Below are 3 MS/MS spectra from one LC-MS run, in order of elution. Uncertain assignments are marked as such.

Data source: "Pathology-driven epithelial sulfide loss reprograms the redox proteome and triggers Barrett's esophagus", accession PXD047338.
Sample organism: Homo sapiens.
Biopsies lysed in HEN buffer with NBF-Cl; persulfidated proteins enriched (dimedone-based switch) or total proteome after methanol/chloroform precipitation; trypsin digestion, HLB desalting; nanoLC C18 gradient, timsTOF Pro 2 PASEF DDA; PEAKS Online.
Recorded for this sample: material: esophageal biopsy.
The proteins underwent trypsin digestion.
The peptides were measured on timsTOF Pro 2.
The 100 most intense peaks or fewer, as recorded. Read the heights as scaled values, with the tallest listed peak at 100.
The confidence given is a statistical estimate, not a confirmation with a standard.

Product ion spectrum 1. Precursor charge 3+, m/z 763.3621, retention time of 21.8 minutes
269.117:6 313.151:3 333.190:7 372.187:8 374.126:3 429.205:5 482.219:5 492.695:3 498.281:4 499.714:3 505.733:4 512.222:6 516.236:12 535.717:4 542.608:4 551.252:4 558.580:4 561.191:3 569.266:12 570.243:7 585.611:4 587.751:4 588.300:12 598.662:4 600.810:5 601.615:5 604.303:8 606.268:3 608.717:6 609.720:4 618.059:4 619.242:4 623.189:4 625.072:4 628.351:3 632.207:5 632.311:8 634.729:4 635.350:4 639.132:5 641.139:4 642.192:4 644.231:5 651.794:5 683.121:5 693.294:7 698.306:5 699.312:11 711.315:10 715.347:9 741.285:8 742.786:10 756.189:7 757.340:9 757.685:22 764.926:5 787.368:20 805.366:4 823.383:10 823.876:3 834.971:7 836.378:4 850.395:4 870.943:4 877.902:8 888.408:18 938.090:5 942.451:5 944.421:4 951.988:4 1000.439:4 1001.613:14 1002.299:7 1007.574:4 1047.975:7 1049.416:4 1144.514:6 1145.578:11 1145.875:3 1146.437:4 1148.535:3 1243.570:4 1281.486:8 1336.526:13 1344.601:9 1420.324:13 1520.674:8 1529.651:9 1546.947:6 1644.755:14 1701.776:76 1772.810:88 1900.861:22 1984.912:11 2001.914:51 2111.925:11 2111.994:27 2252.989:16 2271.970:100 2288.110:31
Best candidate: GTQTQAGATQTVEQDSSHQTGR, high, 90%
Theoretical neutral mass: 2287.0425 Da; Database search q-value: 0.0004; From protein: Cornulin (CRNN, Q9UBG3); Species: Homo sapiens; Specificity: one end was not made by the enzyme
Assigned peaks: [(333.19, "y3"), (1144.51, "y10"), (1243.57, "y11"), (1344.60, "y12"), (787.37, "y14++"), (1644.76, "y15"), (1701.78, "y16"), (1772.81, "y17"), (1900.86, "y18"), (2001.91, "y19"), (516.24, "b5"), (715.35, "b8"), (499.71, "y9-NH3++"), (877.90, "y17-H2O++"), (1984.91, "y19-NH3"), (2111.99, "y20-H2O"), (569.27, "b6-H2O"), (570.24, "b6-NH3"), (698.31, "b8-NH3"), (757.34, "precursor-H2O+++"), (757.69, "precursor-NH3+++")]

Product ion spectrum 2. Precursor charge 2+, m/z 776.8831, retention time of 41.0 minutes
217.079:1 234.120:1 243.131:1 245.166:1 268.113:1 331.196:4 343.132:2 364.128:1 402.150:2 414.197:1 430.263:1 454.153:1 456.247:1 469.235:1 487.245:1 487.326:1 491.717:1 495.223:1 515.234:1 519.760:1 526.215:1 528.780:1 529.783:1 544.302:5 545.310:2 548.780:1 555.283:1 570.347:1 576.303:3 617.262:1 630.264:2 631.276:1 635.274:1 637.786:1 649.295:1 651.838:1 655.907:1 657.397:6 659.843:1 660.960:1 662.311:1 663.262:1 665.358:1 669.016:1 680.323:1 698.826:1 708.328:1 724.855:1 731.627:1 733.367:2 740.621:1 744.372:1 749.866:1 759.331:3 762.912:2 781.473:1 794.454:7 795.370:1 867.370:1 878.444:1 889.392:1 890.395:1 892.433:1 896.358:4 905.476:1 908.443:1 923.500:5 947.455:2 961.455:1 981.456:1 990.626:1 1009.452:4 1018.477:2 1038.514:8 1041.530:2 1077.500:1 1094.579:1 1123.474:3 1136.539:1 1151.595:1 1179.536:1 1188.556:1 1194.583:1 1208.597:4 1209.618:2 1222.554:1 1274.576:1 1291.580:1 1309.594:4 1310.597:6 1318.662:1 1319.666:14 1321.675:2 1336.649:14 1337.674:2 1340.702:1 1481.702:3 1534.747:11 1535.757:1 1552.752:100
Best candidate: SEQGLDEHINVSPK, very high, 99%
Theoretical neutral mass: 1551.7529 Da; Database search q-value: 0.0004; From protein: Sciellin (SCEL, O95171); Species: Homo sapiens; Specificity: one end was not made by the enzyme
Assigned peaks: [(331.20, "y3"), (430.26, "y4"), (544.30, "y5"), (657.40, "y6"), (794.45, "y7"), (923.50, "y8"), (1038.51, "y9"), (519.76, "y9++"), (1151.60, "y10"), (576.30, "y10++"), (1208.60, "y11"), (733.37, "y13++"), (217.08, "b2"), (515.23, "b5"), (630.26, "b6"), (896.36, "b8"), (1009.45, "b9"), (1123.47, "b10"), (1222.55, "b11"), (1309.59, "b12"), (905.48, "y8-H2O"), (1318.66, "y12-H2O"), (1319.67, "y12-NH3"), (659.84, "y12-H2O++"), (724.86, "y13-NH3++"), (1291.58, "b12-H2O"), (487.25, "a5"), (981.46, "a9"), (1552.75, "precursor"), (414.20, "QGLD internal"), (545.31, "y5 13C"), (1310.60, "b12 13C")]

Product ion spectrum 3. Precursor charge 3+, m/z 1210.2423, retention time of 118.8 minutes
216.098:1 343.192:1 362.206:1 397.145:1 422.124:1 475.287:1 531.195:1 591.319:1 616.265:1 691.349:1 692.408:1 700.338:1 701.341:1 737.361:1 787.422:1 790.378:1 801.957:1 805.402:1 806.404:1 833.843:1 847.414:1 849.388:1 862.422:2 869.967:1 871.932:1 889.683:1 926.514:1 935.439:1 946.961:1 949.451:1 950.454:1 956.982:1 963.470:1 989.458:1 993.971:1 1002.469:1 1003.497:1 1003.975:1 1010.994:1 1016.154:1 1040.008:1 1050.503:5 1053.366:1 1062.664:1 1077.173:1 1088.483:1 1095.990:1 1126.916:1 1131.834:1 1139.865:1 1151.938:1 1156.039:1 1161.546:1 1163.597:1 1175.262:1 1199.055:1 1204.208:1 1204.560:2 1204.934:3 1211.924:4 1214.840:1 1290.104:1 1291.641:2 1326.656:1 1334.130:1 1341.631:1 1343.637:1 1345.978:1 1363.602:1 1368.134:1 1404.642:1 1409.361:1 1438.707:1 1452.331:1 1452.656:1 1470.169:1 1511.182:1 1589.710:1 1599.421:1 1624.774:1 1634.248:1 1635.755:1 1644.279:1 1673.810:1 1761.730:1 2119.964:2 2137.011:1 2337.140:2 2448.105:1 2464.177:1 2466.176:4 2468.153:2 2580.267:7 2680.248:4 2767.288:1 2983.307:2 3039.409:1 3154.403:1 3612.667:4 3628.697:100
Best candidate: ITGGSHFYVSDEAQNN(+0.98)GLIDAFGALTSGNTDLSQK, low, 40% or ITGGSHFYVSDEAQN(+0.98)NGLIDAFGALTSGNTDLSQK, very low, 15% or something unlisted, low, 45%
Assigned peaks for the leading candidate: [(362.21, "y3"), (475.29, "y4"), (691.35, "y6"), (805.40, "y7"), (862.42, "y8"), (949.45, "y9"), (1050.50, "y10"), (1163.60, "y11"), (1291.64, "y13"), (1438.71, "y14"), (1624.77, "y16"), (2137.01, "y21"), (1334.13, "y26++"), (700.34, "b7"), (2119.96, "b20"), (1095.99, "b21++"), (1290.10, "b25++"), (2680.25, "b26"), (2767.29, "b27"), (3039.41, "b30"), (3154.40, "b31"), (1634.25, "b32++"), (1003.50, "y20-NH3++"), (1589.71, "b15-NH3"), (1761.73, "b17-NH3"), (993.97, "b19-H2O++"), (2448.11, "b24-H2O"), (1511.18, "b30-H2O++"), (1204.56, "precursor-NH3+++"), (3628.70, "precursor"), (701.34, "b7 13C"), (950.45, "y9 13C")]